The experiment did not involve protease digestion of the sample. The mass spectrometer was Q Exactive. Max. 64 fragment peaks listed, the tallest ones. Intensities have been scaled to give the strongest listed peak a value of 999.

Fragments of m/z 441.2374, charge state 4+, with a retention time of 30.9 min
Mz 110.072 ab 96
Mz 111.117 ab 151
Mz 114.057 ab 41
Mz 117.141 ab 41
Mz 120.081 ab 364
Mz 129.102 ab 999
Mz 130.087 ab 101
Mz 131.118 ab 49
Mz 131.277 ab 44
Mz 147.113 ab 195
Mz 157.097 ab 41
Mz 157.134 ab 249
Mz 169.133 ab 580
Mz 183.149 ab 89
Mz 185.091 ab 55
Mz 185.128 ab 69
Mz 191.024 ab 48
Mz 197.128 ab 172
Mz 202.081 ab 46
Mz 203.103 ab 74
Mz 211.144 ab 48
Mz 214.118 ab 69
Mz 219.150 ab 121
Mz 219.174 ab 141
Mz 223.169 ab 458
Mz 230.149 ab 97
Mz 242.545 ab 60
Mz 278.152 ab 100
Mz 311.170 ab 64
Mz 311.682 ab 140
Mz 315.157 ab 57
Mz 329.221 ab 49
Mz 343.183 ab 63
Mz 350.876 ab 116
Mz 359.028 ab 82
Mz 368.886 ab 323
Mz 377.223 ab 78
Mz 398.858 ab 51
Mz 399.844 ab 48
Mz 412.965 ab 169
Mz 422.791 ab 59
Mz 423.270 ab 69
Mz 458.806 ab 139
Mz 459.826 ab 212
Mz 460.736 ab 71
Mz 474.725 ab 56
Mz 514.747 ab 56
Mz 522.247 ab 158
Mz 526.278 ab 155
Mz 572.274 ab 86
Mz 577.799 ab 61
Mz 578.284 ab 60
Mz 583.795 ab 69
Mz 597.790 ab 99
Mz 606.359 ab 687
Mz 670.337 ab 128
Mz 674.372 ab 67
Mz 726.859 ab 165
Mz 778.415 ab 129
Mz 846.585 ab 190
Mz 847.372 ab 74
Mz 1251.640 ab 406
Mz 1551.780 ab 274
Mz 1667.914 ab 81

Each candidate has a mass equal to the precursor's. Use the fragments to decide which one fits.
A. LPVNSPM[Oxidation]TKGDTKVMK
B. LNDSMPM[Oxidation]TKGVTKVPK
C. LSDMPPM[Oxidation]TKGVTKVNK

A, which is LPVNSPM[Oxidation]TKGDTKVMK. Looking at matched b and y ions, we get 10 for A, 2 for B and 3 for C.

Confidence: very strong
Peak labels: [(129.102, "y1-H2O"), (130.087, "y1-NH3"), (147.113, "y1"), (183.149, "a2"), (211.144, "b2"), (278.152, "y2"), (311.170, "internal-PVN"), (377.223, "y3"), (412.965, "y15++++"), (577.799, "y10++"), (606.359, "y5"), (726.859, "y13++"), (778.415, "y7"), (1251.640, "y11"), (1551.780, "y14")]